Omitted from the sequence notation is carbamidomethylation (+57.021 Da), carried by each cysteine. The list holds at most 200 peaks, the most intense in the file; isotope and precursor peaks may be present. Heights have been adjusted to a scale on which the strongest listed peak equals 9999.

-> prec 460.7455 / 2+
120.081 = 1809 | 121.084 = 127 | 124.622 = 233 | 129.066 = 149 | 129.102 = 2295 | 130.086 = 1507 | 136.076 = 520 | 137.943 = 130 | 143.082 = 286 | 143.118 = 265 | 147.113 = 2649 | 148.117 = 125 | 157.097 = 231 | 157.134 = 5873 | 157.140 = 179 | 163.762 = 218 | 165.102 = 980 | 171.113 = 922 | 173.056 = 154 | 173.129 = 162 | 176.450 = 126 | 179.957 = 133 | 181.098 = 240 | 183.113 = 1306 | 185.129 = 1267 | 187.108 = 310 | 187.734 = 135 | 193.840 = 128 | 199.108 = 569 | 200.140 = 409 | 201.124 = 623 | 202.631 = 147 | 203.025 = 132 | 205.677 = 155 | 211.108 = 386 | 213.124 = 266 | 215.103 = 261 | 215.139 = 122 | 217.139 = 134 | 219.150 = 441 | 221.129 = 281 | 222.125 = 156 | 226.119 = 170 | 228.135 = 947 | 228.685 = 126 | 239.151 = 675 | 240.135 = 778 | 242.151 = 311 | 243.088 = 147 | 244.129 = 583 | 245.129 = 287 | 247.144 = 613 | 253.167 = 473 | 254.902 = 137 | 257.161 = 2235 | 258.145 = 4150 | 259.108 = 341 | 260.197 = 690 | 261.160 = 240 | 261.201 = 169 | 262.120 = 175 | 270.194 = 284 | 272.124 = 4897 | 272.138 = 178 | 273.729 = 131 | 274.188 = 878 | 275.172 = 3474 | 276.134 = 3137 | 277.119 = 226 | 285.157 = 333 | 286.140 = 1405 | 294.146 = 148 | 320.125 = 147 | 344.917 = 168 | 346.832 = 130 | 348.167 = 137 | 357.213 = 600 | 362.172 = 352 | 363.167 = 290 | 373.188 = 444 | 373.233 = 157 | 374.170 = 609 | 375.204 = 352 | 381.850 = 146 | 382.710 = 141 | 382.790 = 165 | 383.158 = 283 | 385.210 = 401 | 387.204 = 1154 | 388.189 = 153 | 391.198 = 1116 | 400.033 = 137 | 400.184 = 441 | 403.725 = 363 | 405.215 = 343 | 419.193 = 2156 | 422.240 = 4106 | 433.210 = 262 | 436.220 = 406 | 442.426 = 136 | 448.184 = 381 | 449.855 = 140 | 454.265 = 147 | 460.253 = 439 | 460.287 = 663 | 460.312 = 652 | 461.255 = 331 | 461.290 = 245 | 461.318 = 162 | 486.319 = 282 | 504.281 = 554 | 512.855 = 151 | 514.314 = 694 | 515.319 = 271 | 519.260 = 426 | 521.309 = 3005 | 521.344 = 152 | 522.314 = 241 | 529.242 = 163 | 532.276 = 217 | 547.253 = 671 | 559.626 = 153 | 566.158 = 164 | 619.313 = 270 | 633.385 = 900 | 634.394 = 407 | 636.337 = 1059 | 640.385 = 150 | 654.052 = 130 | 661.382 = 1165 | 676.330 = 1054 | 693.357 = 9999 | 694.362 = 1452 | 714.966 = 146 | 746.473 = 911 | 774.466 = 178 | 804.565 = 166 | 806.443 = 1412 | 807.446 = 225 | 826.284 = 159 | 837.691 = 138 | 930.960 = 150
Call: (carb)-AIGDVFQK
How sure: 0.99
PTMs: carbamylation on the N-terminus | Formula: C41H65N11O13 | Calculated monoisotopic mass: 919.4763 Da | Mass error: +0.1 ppm | Intensity explained: 60% | Bond coverage: 7 of 7 | Species: Homo sapiens | Observed mass: 919.476 Da
Peak assignments: y1 (147.113); y2 (275.172); y3 (422.240); y4 (521.309); y4²⁺ (261.160); y5 (636.337); y6 (693.357); y7 (806.443); y7²⁺ (403.725); b2 (228.135); b3 (285.157); b4 (400.184); y1-H2O (129.102); y1-NH3 (130.086); y2-NH3 (258.145); y3-NH3 (405.215); y4-NH3 (504.281); y5-NH3 (619.313); y6-NH3 (676.330); a2 (200.140); a3 (257.161); int(IG-CO) (143.118); int(IG) (171.113); int(GD) (173.056); int(DV-CO) (187.108); int(DV) (215.103); int(VF-CO) (219.150); int(VF) (247.144); int(GDV) (272.124); int(FQ) (276.134); int(IGD) (286.140); int(DVF) (362.172); int(VFQ) (375.204); int(IGDV) (385.210); int(GDVF) (419.193); Imm-F (120.081); Imm-F+i (121.084); y1+i (148.117); y4+i (522.314); y6+i (694.362); y7+i (807.446)

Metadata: The sample was obtained from Homo sapiens. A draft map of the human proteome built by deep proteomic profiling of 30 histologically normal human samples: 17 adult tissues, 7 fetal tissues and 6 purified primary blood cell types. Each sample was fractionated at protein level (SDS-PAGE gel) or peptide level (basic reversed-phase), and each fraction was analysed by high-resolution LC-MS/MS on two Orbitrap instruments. Sample conditions: clinical group: histologically normal; time: adult; material: monocytes; extract: basic reversed-phase peptide fractionation; method: basic reversed-phase fractionation, LTQ Orbitrap Elite; fraction: 08. Proteolytic enzyme: trypsin. Peptides were fragmented with HCD.